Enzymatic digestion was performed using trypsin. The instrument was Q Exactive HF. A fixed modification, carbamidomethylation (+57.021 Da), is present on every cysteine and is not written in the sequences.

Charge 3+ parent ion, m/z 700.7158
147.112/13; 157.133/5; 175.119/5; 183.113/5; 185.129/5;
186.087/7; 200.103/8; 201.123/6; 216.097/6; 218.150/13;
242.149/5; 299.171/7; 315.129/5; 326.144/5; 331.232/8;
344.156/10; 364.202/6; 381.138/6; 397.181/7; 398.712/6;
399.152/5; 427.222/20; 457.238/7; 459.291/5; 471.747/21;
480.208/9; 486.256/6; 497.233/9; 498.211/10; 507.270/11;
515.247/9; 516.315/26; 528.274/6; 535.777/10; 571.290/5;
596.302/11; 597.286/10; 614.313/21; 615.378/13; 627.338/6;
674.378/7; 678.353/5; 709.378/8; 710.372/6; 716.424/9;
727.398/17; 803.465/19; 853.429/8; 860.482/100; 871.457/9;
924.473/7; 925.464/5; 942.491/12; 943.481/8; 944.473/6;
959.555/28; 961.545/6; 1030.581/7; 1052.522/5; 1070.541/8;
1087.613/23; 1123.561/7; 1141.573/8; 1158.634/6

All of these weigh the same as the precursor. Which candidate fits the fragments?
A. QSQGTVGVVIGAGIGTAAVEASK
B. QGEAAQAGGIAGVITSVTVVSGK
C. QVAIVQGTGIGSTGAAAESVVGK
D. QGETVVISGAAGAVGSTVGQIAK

Answer: D

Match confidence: 99%
Explained peaks: y1 147.112, internal-IA-CO 157.133, internal-IA 185.129, b2 186.087, internal-GAA 200.103, y2-NH3 201.123, internal-SGA 216.097, y2 218.150, internal-QI 242.149, internal-GQI 299.171, b3 315.129, y3 331.232, b4-NH3 399.152, y4 459.291, b5-H2O 497.233, b5-NH3 498.211, b5 515.247, y5 516.315, b6-H2O 596.302, b6-NH3 597.286, b6 614.313, y6 615.378, b7-H2O 709.378, b7-NH3 710.372, y7 716.424, b7 727.398, y8 803.465, b9-H2O 853.429, y9 860.482, b9 871.457, b10-H2O 924.473, b10-NH3 925.464, b10 942.491, y10 959.555, y11 1030.581, b12-H2O 1052.522, b12 1070.541, y12 1087.613, b13-H2O 1123.561, b13 1141.573, y13 1158.634